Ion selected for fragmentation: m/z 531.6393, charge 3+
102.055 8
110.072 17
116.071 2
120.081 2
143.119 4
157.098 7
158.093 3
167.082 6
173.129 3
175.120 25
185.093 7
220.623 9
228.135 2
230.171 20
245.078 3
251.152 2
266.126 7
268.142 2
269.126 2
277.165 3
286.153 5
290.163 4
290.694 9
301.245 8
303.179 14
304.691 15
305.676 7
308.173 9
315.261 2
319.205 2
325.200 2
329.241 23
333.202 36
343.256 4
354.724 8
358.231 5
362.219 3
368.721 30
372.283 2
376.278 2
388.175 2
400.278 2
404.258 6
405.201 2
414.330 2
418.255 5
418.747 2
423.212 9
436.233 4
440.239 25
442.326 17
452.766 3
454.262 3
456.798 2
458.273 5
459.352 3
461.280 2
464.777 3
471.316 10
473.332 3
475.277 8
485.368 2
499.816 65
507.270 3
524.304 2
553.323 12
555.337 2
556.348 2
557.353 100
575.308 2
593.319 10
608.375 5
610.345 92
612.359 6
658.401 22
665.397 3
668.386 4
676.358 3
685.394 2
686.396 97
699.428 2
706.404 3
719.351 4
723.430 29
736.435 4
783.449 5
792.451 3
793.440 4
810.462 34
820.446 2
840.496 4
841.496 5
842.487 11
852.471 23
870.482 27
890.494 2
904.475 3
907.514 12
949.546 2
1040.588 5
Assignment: [TMT6plex]-VLDEPSIGLHQR (high, 99%)
Chemical formula: C67[13C]4H118N19[15N]O21 | Calculated mass: 1591.8885 Da | Cleavages seen: 11 of 11 | Organism: Desulfitobacterium hafniense | Neutral mass: 1591.896 Da | Specificity: one end was not made by the enzyme | Order taken from the database: none
Peak labels: y1+ 175.12 | y2+ 303.18 | y3+ 440.24 | y3++ 220.62 | y4+ 553.32 | y4++ 277.17 | y5+ 610.35 | y5++ 305.68 | y6+ 723.43 | y6++ 362.22 | y7+ 810.46 | y8+ 907.51 | y8++ 454.26 | b1+ 329.24 | b2+ 442.33 | b3+ 557.35 | b4+ 686.40 | b5+ 783.45 | b6+ 870.48 | b8+ 1040.59 | y1-NH3+ 158.09 | y2-NH3+ 286.15 | y3-NH3+ 423.21 | y5-NH3+ 593.32 | y6-NH3+ 706.40 | y7-H2O+ 792.45 | y7-NH3+ 793.44 | y8-NH3+ 890.49 | b4-H2O+ 668.39 | b6-H2O+ 852.47 | a1+ 301.25 | a2+ 414.33 | a4+ 658.40 | a6+ 842.49 | int PS-CO 157.10 | int PS-H2O 167.08 | int PS 185.09 | int DE 245.08 | int LH 251.15 | int HQ 266.13 | int GLH 308.17 | int GLHQ 436.23 | imm E 102.06 | imm H 110.07 | tag ion 230.17

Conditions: Source organism: Desulfitobacterium hafniense DCB-2. The sample: strain: DCB-2; material: cells; extract: OFF-Gel peptide fraction; fraction: 05. Proteolysis: trypsin. These are HCD spectra acquired on Orbitrap Fusion Lumos.